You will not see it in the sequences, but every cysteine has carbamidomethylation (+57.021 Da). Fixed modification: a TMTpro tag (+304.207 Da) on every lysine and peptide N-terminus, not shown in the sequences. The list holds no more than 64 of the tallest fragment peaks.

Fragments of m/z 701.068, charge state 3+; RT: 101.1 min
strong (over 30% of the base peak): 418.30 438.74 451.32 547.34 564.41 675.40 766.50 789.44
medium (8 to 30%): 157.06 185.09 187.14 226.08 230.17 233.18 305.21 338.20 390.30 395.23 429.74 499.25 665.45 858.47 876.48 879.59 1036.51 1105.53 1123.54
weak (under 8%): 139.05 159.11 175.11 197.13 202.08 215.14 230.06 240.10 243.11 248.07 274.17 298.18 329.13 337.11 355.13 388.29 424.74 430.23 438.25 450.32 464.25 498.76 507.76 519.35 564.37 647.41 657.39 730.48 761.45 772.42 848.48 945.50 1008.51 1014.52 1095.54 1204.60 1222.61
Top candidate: LEQNSCSVITTLK
Confidence in the match: near certain, 99%
Chemical formula: C78[13C]14H159N19[15N]4O29S | Monoisotopic mass: 2100.1746 Da | Bond coverage: 12 of 12 | Species: Rattus norvegicus | Neutral mass: 2100.182 Da
Assigned peaks: 187.14 = internal IT-CO; 197.13 = internal IT-H2O; 202.08 = internal NS; 215.14 = internal IT; 230.06 = internal SC-H2O; 243.11 = internal QN; 248.07 = internal SC; 305.21 = cleaved tag; 390.30 = a1; 418.30 = b1; 451.32 = y1; 519.35 = a2; 547.34 = b2; 564.41 = y2; 647.41 = a3; 657.39 = b3-H2O; 665.45 = y3; 675.40 = b3; 761.45 = a4; 766.50 = y4; 772.42 = b4-NH3; 789.44 = b4; 848.48 = a5; 858.47 = b5-H2O; 876.48 = b5; 879.59 = y5; 1008.51 = a6; 1036.51 = b6; 1095.54 = a7; 1105.53 = b7-H2O; 1123.54 = b7; 1204.60 = b8-H2O; 1222.61 = b8

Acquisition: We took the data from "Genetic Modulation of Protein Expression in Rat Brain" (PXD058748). Organism of origin: Rattus norvegicus. Conditions of this sample: material: whole brain. Proteolysis was carried out with trypsin. MS instrument: Orbitrap Fusion | fragmentation: HCD.